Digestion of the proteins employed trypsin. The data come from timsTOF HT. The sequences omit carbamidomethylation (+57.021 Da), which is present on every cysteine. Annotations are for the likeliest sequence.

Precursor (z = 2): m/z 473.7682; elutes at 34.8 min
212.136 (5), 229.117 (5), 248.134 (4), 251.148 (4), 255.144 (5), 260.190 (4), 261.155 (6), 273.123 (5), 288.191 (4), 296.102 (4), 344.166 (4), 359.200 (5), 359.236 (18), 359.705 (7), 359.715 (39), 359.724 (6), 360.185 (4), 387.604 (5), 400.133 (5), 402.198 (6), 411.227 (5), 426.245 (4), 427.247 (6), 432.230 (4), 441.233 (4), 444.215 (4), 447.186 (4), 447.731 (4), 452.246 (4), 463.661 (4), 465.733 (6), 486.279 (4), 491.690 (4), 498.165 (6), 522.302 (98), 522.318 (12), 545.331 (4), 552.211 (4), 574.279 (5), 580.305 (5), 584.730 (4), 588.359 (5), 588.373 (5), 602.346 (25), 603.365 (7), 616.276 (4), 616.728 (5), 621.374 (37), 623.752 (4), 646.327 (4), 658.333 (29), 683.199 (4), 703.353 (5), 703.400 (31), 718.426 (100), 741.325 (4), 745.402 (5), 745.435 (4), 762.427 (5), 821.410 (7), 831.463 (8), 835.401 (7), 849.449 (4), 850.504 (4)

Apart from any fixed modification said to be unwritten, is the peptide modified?
No, none.

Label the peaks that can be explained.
[(229.12, "b2"), (359.24, "y3"), (359.72, "y6++"), (522.30, "y4"), (621.37, "y5"), (718.43, "y6")]

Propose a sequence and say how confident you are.
EVPVYAIR 0.90